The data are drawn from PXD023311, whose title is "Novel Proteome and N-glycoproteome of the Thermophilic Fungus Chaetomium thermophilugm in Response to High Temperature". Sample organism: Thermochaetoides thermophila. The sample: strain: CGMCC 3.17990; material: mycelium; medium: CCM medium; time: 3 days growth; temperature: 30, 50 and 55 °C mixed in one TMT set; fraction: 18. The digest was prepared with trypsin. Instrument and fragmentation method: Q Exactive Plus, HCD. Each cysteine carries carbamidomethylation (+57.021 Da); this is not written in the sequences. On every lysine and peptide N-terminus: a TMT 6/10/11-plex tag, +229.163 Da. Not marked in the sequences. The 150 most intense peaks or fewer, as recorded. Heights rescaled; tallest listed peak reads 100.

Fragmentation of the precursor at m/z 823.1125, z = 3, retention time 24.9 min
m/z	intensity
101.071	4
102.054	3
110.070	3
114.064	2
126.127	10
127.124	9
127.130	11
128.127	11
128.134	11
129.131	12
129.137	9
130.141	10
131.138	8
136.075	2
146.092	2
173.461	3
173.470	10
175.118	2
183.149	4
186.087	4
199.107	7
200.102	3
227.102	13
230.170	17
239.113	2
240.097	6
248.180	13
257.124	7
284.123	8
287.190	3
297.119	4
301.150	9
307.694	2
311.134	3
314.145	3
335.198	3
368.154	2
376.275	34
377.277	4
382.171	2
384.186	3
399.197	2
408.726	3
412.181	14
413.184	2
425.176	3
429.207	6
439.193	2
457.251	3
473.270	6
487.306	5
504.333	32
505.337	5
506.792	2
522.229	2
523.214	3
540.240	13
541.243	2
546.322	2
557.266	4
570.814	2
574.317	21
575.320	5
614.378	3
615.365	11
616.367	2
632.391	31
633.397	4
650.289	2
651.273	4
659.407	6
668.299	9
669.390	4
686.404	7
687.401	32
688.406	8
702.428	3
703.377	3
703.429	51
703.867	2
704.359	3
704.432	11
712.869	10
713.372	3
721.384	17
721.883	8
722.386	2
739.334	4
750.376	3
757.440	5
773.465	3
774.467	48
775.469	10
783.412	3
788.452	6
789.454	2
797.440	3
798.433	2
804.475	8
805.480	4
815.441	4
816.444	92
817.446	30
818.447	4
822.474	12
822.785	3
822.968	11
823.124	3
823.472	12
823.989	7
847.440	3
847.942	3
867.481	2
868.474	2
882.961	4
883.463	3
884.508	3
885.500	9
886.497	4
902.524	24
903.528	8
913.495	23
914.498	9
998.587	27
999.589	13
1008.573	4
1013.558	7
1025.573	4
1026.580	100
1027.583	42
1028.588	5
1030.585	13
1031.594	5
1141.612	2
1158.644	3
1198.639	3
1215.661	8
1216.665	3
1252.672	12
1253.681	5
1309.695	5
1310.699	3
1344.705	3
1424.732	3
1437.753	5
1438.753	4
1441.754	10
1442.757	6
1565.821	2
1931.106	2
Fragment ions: y1 = 376.275; y2 = 504.333; y3 = 632.391; y4 = 703.429; y5 = 774.467; y6 = 902.524; y7 = 1030.585; y8 = 1158.644; y9 = 1215.661; y10 = 1344.705; y11 = 1441.754; y11++ = 721.384; b1 = 287.190; b2 = 473.270; b3 = 574.317; b4 = 687.401; b5 = 816.444; b6 = 913.495; b7 = 1026.580; b9 = 1252.672; b10 = 1309.695; b11 = 1437.753; b12 = 1565.821; y2-NH3 = 487.306; y3-H2O = 614.378; y3-NH3 = 615.365; y4-NH3 = 686.404; y5-NH3 = 757.440; y6-NH3 = 885.500; y7-NH3 = 1013.558; y8-NH3 = 1141.612; y9-NH3 = 1198.639; y11-NH3 = 1424.732; y11-NH3++ = 712.869; b4-H2O = 669.390; b5-H2O = 798.433; b7-H2O = 1008.573; a3 = 546.322; a4 = 659.407; a5 = 788.452; a7 = 998.587; internal-GQ = 186.087; internal-EP-CO = 199.107; internal-QA = 200.102; internal-EP = 227.102; internal-QQ = 257.124; internal-PEG = 284.123; internal-GQQ = 314.145; internal-QQAA = 399.197; internal-PEGQ = 412.181; internal-PEGQQ = 540.240; internal-PEGQQQ = 668.299; Q immonium = 101.071; E immonium = 102.054; cleaved tag = 230.170; tag reporter = 126.127; tag reporter = 127.124; tag reporter = 127.130; tag reporter = 128.127; tag reporter = 128.134; tag reporter = 129.131; tag reporter = 129.137; tag reporter = 130.141; tag reporter = 131.138; y1 13C = 377.277; internal-PEGQ 13C = 413.184; y2 13C = 505.337; internal-PEGQQ 13C = 541.243; b3 13C = 575.320; y3-NH3 13C = 616.367; y3 13C = 633.397; b4 13C = 688.406; y4 13C = 704.432; y11-NH3++ 13C = 713.372; y11++ 13C = 721.883; y11++ 13C2 = 722.386; y5 13C = 775.469; a5 13C = 789.454; b5 13C = 817.446; b5 13C2 = 818.447; y6-NH3 13C = 886.497; y6 13C = 903.528; b6 13C = 914.498; a7 13C = 999.589; b7 13C = 1027.583; b7 13C2 = 1028.588; y7 13C = 1031.594; y9 13C = 1216.665; b9 13C = 1253.681; b10 13C = 1310.699; b11 13C = 1438.753; y11 13C = 1442.757
Leading candidate: GWTIEPLPEGQQQAAQQK [0.99]
Mods: only the fixed ones; Matched intensity: 83%; Bond coverage: 17 of 17; Source protein: GH18 domain-containing protein (CTHT_0065200, G0SG65); Location: 297-314; Residues whose order the peaks leave open: none